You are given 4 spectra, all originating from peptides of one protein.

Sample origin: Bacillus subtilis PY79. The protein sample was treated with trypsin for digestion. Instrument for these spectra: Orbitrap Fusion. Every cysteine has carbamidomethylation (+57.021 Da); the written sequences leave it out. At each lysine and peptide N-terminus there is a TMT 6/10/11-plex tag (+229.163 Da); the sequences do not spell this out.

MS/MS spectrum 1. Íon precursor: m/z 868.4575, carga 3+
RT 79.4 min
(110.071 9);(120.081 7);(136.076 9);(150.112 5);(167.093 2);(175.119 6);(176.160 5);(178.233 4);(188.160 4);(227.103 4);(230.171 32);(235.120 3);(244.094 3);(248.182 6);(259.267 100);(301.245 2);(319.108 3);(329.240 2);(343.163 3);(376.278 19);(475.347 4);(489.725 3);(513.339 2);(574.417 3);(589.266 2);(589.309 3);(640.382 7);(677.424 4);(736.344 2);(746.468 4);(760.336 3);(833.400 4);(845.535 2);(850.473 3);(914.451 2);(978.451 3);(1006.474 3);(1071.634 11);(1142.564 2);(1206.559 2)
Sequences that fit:
- TEEM[Oxidation]NQIDVQVPEVGDVVK | 99%
Assignments: 230.171 (intact tag) | 376.278 (y1) | 475.347 (y2) | 574.417 (y3) | 589.309 (b3) | 736.344 (b4) | 746.468 (y5) | 845.535 (y6) | 914.451 (b6-CH4SO) | 978.451 (b6) | 1071.634 (y8) | 1142.564 (b8-CH4SO) | 1206.559 (b8)

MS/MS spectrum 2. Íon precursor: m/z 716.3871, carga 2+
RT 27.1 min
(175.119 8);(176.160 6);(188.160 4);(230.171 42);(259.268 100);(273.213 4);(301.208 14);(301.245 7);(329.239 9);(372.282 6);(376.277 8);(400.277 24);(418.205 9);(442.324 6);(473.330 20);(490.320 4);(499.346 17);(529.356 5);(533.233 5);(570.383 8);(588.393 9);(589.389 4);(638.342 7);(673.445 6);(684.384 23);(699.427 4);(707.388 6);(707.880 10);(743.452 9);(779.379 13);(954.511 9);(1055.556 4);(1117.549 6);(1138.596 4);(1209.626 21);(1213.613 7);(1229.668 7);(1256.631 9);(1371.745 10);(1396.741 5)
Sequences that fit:
- VLSVDRDNER | 90%
Assignments: 175.119 (y1) | 230.171 (intact tag) | 301.245 (a1) | 329.239 (b1) | 418.205 (y3) | 442.324 (b2) | 529.356 (b3) | 533.233 (y4) | 707.388 (prec-H2O++) | 707.880 (prec-NH3++) | 743.452 (b5)

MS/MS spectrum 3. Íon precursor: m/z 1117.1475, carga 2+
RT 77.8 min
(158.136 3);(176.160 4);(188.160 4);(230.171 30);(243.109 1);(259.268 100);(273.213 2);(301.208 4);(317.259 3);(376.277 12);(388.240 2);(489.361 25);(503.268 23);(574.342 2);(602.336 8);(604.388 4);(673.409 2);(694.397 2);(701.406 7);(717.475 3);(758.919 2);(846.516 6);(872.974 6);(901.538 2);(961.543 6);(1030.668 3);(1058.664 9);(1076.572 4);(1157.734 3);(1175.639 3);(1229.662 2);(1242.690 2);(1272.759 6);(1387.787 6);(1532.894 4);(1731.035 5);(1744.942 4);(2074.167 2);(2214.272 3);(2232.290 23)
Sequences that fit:
- ASDVVKVDDELDLK | 99%
Assignments: 230.171 (intact tag) | 273.213 (a1) | 301.208 (b1) | 376.277 (y1) | 388.240 (b2) | 489.361 (y2) | 503.268 (b3) | 574.342 (a4) | 602.336 (b4) | 604.388 (y3) | 673.409 (a5) | 694.397 (b9++) | 701.406 (b5) | 717.475 (y4) | 758.919 (b10++) | 846.516 (y5) | 872.974 (b12++) | 961.543 (y6) | 1030.668 (a6) | 1058.664 (b6) | 1076.572 (y7) | 1157.734 (b7) | 1175.639 (y8) | 1272.759 (b8) | 1387.787 (b9) | 1532.894 (y9) | 1731.035 (y11) | 1744.942 (b12)

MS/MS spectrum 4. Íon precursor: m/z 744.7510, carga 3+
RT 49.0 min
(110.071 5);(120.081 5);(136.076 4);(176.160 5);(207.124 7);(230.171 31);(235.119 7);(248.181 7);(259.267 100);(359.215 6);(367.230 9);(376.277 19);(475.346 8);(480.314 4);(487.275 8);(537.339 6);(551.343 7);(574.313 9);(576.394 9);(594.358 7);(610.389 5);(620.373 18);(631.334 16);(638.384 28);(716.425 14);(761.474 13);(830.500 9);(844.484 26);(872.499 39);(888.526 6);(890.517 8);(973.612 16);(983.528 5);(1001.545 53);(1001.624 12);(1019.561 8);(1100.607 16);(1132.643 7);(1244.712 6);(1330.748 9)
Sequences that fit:
- HIGTPHEVLEEGQTVK | 99%
Assignments: 110.071 (imm(H)) | 207.124 (PH-CO internal) | 230.171 (intact tag) | 235.119 (PH internal) | 359.215 (b5-H2O++) | 367.230 (b1) | 376.277 (y1) | 475.346 (y2) | 480.314 (b2) | 537.339 (b3) | 576.394 (y3) | 610.389 (a4) | 620.373 (b4-H2O) | 638.384 (b4) | 761.474 (y5) | 872.499 (b6) | 890.517 (y6) | 983.528 (b7-H2O) | 1001.545 (b7) | 1019.561 (y7) | 1100.607 (b8) | 1132.643 (y8)

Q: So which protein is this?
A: Small ribosomal subunit protein bS1 homolog (ypfD, P38494).

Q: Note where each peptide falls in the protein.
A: TEEMNQIDVQVPEVGDVVK (2-20), ASDVVKVDDELDLK (57-70), VLSVDRDNER (241-250), HIGTPHEVLEEGQTVK (309-324).

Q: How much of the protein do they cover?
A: The sequence coverage is 59 of 382 residues, equal to 15%.